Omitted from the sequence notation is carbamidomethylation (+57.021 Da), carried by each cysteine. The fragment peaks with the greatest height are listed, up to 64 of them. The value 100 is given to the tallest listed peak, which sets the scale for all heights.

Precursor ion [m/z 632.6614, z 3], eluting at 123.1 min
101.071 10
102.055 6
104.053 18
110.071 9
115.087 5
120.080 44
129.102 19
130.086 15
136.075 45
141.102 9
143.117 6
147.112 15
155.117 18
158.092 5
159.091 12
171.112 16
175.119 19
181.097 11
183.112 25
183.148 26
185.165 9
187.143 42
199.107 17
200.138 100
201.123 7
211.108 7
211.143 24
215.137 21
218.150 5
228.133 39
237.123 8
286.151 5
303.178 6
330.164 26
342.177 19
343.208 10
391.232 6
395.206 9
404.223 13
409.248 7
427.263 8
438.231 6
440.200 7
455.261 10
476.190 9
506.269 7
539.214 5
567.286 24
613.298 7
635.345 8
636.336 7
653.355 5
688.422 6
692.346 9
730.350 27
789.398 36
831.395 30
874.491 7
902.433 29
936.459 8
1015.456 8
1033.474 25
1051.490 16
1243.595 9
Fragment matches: {"immonium Q": 101.071, "immonium M": 104.053, "immonium Y": 136.075, "internal-IG-CO": 143.117, "y1-NH3": 158.092, "internal-IG": 171.112, "y1": 175.119, "internal-PT-H2O": 181.097, "internal-LP-CO": 183.148, "internal-PT": 199.107, "a2": 200.138, "b2-NH3": 211.108, "internal-LP": 211.143, "b2": 228.133, "y2-NH3": 286.151, "y2": 303.178, "b4": 342.177, "y3": 404.223, "a5": 427.263, "b5-NH3": 438.231, "b5": 455.261, "y4": 567.286, "y10-H2O 2+": 613.298, "b7-H2O": 635.345, "b7-NH3": 636.336, "b7": 653.355, "y5": 730.350, "y6": 831.395, "y7": 902.433, "y8-H2O": 1015.456, "y8": 1033.474}
Sequences that fit:
* NIGGLPTPLMATYYTQR (0.99)
PTMs: none
Formula: C85H134N22O25S
Theoretical neutral mass: 1894.9611 Da
Mass error: +0.7 ppm
Intensity explained: 56%
Measured neutral mass: 1894.962 Da
Looks chimeric with: TLDFPWYPAR [z=2] - b2 215.137, b3 330.164, y3 343.208, y4 506.269, y5 692.346, y6 789.398, y8 1051.490

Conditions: The sample was digested using trypsin. MS/MS on Q Exactive, fragmentation by HCD.